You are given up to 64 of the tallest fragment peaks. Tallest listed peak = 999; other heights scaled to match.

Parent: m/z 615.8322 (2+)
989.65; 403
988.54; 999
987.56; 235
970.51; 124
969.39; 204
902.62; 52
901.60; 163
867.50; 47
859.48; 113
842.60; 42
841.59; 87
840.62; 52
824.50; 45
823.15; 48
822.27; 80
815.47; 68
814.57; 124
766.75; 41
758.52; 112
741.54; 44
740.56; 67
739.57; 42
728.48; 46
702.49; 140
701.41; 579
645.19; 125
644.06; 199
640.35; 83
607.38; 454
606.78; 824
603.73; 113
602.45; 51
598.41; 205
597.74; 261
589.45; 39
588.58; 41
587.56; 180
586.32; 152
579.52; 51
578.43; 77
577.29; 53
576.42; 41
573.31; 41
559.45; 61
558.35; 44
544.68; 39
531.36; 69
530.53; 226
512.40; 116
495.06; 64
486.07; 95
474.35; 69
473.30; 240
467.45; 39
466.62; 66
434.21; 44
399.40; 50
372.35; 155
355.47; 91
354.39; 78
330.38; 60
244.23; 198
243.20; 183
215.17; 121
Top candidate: LESSLDITQPK
How sure: secure
Chemical formula: C53H91N13O20 | Calculated monoisotopic mass: 1229.6503 Da | Bond coverage: 9 of 10 | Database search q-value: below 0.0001 | Order taken from the database: P10-K11
Peak annotations:
215.17,a2
243.20,b2
244.23,y2
372.35,y3
473.30,y4
474.35,y4 isotope
512.40,b5-H2O
559.45,y10++
586.32,y5
606.78,parent-H2O++
701.41,y6
702.49,y6 isotope
740.56,b7-H2O
758.52,b7
814.57,y7
815.47,y7 isotope
859.48,b8
901.60,y8
902.62,y8 isotope
987.56,b9
988.54,y9
989.65,y9 isotope

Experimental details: Species in the dataset: Bathymodiolus thermophilus and Bathymodiolus azoricus. Conditions of this sample: material: gill tissue. The enzyme used for digestion was trypsin. Fragments were measured at unit resolution, so match them within 0.5 m/z.